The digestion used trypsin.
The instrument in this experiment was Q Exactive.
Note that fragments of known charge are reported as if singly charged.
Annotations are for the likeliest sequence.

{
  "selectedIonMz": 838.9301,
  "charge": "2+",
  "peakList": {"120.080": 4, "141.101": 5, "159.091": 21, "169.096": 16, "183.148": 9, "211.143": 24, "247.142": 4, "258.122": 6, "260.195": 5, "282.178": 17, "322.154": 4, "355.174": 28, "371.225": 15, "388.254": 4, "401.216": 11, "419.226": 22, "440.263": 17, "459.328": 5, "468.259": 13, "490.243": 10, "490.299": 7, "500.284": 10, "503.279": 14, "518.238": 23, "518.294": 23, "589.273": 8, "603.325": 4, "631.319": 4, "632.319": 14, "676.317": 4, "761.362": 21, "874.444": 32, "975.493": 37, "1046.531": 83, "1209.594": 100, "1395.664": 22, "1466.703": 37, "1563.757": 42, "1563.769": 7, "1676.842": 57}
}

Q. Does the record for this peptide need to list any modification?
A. No, nothing to report.

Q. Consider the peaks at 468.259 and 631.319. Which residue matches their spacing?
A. Gap of 163.060 observed, consistent with residue mass 163.063 for tyrosine (Y).

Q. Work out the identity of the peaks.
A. 260.195 y_2 | 388.254 y_3 | 503.279 y_4 | 632.319 y_5 | 761.362 y_6 | 874.444 y_7 | 975.493 y_8 | 1046.531 y_9 | 1209.594 y_10 | 1395.664 y_11 | 1466.703 y_12 | 1563.769 y_13 | 211.143 b_2 | 282.178 b_3 | 468.259 b_4 | 631.319 b_5 | 371.225 y_3-NH3 | 183.148 a_2 | 440.263 a_4 | 603.325 a_5 | 1676.842 prec | 141.101 int PA-CO | 169.096 int PA | 258.122 int AW | 355.174 int PAW | 518.238 int PAWY | 589.273 int PAWYA | 159.091 imm W

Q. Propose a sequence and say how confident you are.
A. {"IPAWYATLEEDQLK": "99%"}

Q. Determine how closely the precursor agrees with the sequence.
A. Computed m/z 838.9301, giving -0.1 ppm error.

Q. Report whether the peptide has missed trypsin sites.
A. Zero missed sites.